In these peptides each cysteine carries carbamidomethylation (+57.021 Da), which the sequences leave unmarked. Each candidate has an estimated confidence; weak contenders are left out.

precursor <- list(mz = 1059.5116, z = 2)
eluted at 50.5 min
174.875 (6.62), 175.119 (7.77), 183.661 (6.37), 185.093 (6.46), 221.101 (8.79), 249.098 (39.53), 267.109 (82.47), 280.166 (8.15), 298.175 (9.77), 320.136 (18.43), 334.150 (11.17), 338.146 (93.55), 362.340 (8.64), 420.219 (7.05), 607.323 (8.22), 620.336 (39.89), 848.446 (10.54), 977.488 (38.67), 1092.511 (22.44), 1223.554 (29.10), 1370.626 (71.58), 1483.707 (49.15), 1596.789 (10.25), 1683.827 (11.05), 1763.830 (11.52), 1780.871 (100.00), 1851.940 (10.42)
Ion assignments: [(175.119, "y1"), (185.093, "int. PS"), (249.098, "b2-H2O"), (267.109, "b2"), (280.166, "int. PSI-H2O"), (298.175, "int. PSI"), (320.136, "b3-H2O"), (338.146, "b3"), (420.219, "y4"), (620.336, "y6"), (848.446, "y8"), (977.488, "y9"), (1092.511, "y10"), (1223.554, "y11"), (1370.626, "y12"), (1483.707, "y13"), (1596.789, "y14"), (1683.827, "y15"), (1780.871, "y16")]
Likeliest peptide: EHAPSIIFMDEIDSIGSTR (confidence 99%)
Modified residues: none
Elemental formula: C91H144N24O32S
Monoisotopic mass: 2117.0099 Da
Error: -0.6 ppm
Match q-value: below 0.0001
Protein: 26S proteasome regulatory subunit 8 homolog (RPT6, Q01939)
Protein positions: 239-257
Measured neutral mass: 2117.009 Da

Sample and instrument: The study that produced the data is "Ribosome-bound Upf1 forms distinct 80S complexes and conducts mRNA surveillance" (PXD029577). Sample origin: Saccharomyces cerevisiae. Conditions of this sample: method: Orbitrap Fusion Lumos, C-terminal FLAG tag dataset. Protein cleavage by trypsin.